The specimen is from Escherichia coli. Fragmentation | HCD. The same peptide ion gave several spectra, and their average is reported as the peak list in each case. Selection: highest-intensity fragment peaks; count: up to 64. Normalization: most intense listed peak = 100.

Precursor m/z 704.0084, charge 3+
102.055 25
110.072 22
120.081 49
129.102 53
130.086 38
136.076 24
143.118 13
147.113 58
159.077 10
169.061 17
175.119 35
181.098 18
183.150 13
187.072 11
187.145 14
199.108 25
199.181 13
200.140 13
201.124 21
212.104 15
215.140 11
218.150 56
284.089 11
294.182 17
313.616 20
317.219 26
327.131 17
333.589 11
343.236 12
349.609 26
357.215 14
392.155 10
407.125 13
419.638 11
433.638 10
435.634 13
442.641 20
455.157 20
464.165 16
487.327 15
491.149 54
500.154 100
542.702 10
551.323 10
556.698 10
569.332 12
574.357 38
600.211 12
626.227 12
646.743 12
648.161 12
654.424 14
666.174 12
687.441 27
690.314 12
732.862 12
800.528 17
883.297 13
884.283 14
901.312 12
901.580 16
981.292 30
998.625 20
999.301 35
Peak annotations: a(1) = 102.055; imm(F) = 120.081; y(1)-H2O = 129.102; y(1)-NH3 = 130.086; y(1) = 147.113; a(2) = 159.077; b(2)-H2O = 169.061; int PT-H2O = 181.098; b(2) = 187.072; int TL-CO = 187.145; int PT = 199.108; y(2)-H2O = 200.140; y(2)-NH3 = 201.124; int PN = 212.104; int TL = 215.140; y(2) = 218.150; b(3)-H2O = 284.089; y(3) = 317.219; int DPN = 327.131; int SGLV = 357.215; y(5) = 487.327; int PTLLSG = 569.332; y(6) = 574.357; b(6)-H2O = 648.161; b(6) = 666.174; y(7) = 687.441; y(8) = 800.528; b(8) = 884.283; y(9) = 901.580; b(9)-H2O = 981.292; y(10) = 998.625
Sequence: EGDPNDFADIPTLLSGLVAK + a potassium ion in place of a proton (+37.956 Da) (site open) (prob. 99%)